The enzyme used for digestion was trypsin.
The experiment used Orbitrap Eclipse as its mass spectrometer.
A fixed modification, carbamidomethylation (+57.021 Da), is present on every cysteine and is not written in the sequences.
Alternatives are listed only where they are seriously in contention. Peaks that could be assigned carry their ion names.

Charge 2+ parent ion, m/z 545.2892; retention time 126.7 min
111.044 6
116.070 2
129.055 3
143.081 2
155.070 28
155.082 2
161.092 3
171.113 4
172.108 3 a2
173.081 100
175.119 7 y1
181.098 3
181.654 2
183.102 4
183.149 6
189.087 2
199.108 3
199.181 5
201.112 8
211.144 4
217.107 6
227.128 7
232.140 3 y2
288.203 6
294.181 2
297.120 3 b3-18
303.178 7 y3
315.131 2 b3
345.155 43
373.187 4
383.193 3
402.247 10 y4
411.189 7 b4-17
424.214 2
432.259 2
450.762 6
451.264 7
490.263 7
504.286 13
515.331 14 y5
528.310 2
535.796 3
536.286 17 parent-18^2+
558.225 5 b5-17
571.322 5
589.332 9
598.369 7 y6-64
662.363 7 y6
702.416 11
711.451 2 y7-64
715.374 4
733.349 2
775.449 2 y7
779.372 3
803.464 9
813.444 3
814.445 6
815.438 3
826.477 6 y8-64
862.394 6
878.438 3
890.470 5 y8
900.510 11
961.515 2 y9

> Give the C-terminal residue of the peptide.
Arginine [R].

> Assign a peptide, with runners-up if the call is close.
QADLM[Oxidation]IVAGR, probability 99%

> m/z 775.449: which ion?
The ion observed at m/z 775.449 is y7. It represents the last 7 residues (LMIVAGR), charge 1+.